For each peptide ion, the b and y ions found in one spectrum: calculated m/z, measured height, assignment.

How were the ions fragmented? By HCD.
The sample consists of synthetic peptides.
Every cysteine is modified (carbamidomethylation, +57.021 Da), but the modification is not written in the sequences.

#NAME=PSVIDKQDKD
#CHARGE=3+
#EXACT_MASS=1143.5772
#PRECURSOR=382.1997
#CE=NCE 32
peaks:
1) 134.045 : 0.57 <y1>
2) 185.092 : 0.97 <b2>
3) 262.140 : 0.54 <y2>
4) 284.160 : 0.84 <b3>
5) 317.164 : 0.16 <y5^2>
6) 374.677 : 0.12 <y6^2>
7) 377.167 : 0.50 <y3>
8) 397.245 : 0.19 <b4>
9) 431.219 : 0.52 <y7^2>
10) 442.230 : 0.06 <b8^2>
11) 480.753 : 0.16 <y8^2>
12) 505.225 : 0.41 <y4>
13) 512.271 : 0.17 <b5>
14) 524.269 : 0.27 <y9^2>
15) 633.320 : 0.60 <y5>
16) 748.347 : 1.00 <y6>
17) 861.431 : 0.85 <y7>

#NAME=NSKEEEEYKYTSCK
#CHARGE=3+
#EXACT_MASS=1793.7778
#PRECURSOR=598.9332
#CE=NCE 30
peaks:
1) 147.113 : 0.24 <y1>
2) 202.082 : 0.07 <b2>
3) 307.143 : 0.18 <y2>
4) 393.694 : 0.21 <y6^2>
5) 394.175 : 0.20 <y3>
6) 459.220 : 0.05 <b4>
7) 475.226 : 0.49 <y7^2>
8) 495.223 : 0.38 <y4>
9) 539.747 : 0.10 <y8^2>
10) 588.262 : 0.17 <b5>
11) 604.269 : 0.12 <y9^2>
12) 650.788 : 0.09 <b10^2>
13) 658.286 : 1.00 <y5>
14) 668.790 : 0.14 <y10^2>
15) 701.312 : 0.04 <b11^2>
16) 717.305 : 0.15 <b6>
17) 733.311 : 0.14 <y11^2>
18) 744.828 : 0.06 <b12^2>
19) 786.381 : 0.34 <y6>
20) 824.843 : 0.16 <b13^2>
21) 846.348 : 0.44 <b7>
22) 949.445 : 0.26 <y7>
23) 1009.411 : 0.36 <b8>
24) 1078.487 : 0.10 <y8>
25) 1137.506 : 0.05 <b9>
26) 1207.530 : 0.07 <y9>
27) 1336.573 : 0.05 <y10>

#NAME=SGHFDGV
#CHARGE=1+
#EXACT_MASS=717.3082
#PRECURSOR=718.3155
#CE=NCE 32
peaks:
1) 175.108 : 0.02 <y2>
2) 282.120 : 1.00 <b3>
3) 290.135 : 0.01 <y3>
4) 429.188 : 0.22 <b4>
5) 437.203 : 0.03 <y4>
6) 544.215 : 0.27 <b5>
7) 574.262 : 0.16 <y5>
8) 601.237 : 0.08 <b6>
9) 631.283 : 0.02 <y6>

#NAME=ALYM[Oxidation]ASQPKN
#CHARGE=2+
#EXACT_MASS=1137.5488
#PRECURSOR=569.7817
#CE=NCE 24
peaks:
1) 185.128 : 0.18 <b2>
2) 348.192 : 0.09 <b3>
3) 358.208 : 0.57 <y3>
4) 477.721 : 1.00 <y8^2>
5) 486.267 : 0.08 <y4>
6) 495.227 : 0.07 <b4>
7) 534.263 : 0.11 <y9^2>
8) 566.264 : 0.09 <b5>
9) 573.299 : 0.22 <y5>
10) 644.336 : 0.38 <y6>
11) 781.355 : 0.25 <b7>
12) 791.372 : 0.30 <y7>
13) 954.435 : 0.48 <y8>

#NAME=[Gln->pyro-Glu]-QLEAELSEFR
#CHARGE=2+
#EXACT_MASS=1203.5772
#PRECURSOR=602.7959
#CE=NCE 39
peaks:
1) 175.119 : 0.31 <y1>
2) 225.123 : 0.53 <b2>
3) 322.187 : 0.72 <y2>
4) 326.177 : 0.16 <y5^2>
5) 354.166 : 0.82 <b3>
6) 425.203 : 0.25 <b4>
7) 451.230 : 0.19 <y3>
8) 538.262 : 0.87 <y4>
9) 554.246 : 0.03 <b5>
10) 651.346 : 1.00 <y5>
11) 780.389 : 0.55 <y6>
12) 851.426 : 0.41 <y7>
13) 980.468 : 0.03 <y8>

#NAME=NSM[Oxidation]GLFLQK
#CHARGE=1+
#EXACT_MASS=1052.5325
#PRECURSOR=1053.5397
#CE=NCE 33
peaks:
1) 147.113 : 0.10 <y1>
2) 202.082 : 0.06 <b2>
3) 275.171 : 0.43 <y2>
4) 349.118 : 0.17 <b3>
5) 388.255 : 0.75 <y3>
6) 406.139 : 0.52 <b4>
7) 519.223 : 0.47 <b5>
8) 535.324 : 1.00 <y4>
9) 648.408 : 0.20 <y5>
10) 666.292 : 0.37 <b6>
11) 705.429 : 0.47 <y6>
12) 779.376 : 0.22 <b7>
13) 852.465 : 0.12 <y7>
14) 907.434 : 0.08 <b8>
15) 939.497 : 0.13 <y8>

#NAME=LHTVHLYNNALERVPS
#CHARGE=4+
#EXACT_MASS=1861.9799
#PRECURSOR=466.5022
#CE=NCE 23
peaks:
1) 106.050 : 0.01 <y1>
2) 203.103 : 0.09 <y2>
3) 251.150 : 0.05 <b2>
4) 350.703 : 0.06 <y6^2>
5) 351.208 : 0.03 <b6^2>
6) 364.858 : 0.04 <b9^3>
7) 388.537 : 0.03 <b10^3>
8) 432.740 : 0.02 <b7^2>
9) 458.272 : 0.06 <y4>
10) 489.761 : 0.27 <b8^2>
11) 521.279 : 0.09 <b13^3>
12) 546.783 : 1.00 <b9^2>
13) 554.302 : 0.14 <b14^3>
14) 582.301 : 0.48 <b10^2>
15) 587.315 : 0.62 <y5>
16) 588.325 : 0.16 <b5>
17) 700.399 : 0.36 <y6>
18) 701.409 : 0.12 <b6>
19) 864.473 : 0.01 <b7>

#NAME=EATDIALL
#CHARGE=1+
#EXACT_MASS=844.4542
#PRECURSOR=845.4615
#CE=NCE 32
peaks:
1) 201.087 : 0.32 <b2>
2) 245.186 : 0.07 <y2>
3) 302.135 : 0.13 <b3>
4) 417.162 : 1.00 <b4>
5) 530.246 : 0.42 <b5>
6) 601.283 : 0.65 <b6>
7) 714.367 : 0.06 <b7>

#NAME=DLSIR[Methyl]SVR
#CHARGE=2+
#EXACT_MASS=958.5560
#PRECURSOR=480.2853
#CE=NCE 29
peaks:
1) 175.119 : 0.17 <y1>
2) 229.118 : 0.08 <b2>
3) 316.150 : 0.04 <b3>
4) 322.714 : 0.02 <y5^2>
5) 361.219 : 0.05 <y3>
6) 366.230 : 0.03 <y6^2>
7) 422.772 : 1.00 <y7^2>
8) 785.452 : 0.10 <b7>